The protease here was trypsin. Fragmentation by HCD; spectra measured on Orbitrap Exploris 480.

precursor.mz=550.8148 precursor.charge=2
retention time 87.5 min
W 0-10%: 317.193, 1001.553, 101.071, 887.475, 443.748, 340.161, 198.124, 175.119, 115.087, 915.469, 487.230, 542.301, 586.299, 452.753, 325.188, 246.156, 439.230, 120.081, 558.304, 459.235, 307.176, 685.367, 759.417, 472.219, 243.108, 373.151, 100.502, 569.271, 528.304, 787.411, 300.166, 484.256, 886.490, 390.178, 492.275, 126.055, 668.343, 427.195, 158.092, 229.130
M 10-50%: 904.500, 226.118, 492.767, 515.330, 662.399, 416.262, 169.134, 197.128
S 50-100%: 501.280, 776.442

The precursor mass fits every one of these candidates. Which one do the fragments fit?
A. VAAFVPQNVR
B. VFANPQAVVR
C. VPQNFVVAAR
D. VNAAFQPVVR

(C)
Looking at matched b and y ions, we get 4 for A, 3 for B, 16 for C and 3 for D.

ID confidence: secure
Peak assignments: immonium Q 101.071, immonium F 120.081, y1-NH3 158.092, a2 169.134, y1 175.119, b2 197.128, internal PQ-CO 198.124, internal PQ 226.118, y2-NH3 229.130, internal QN 243.108, y2 246.156, y3-NH3 300.166, b3-H2O 307.176, y3 317.193, b3 325.188, internal PQN 340.161, internal QNF 390.178, y4 416.262, b4 439.230, y8++ 452.753, internal PQNF 487.230, y9-NH3++ 492.767, y9++ 501.280, y5 515.330, parent-NH3++ 542.301, a5 558.304, b5-NH3 569.271, b5 586.299, y6 662.399, b6-NH3 668.343, b6 685.367, y7-NH3 759.417, y7 776.442, y8-NH3 887.475, y8 904.500, y9 1001.553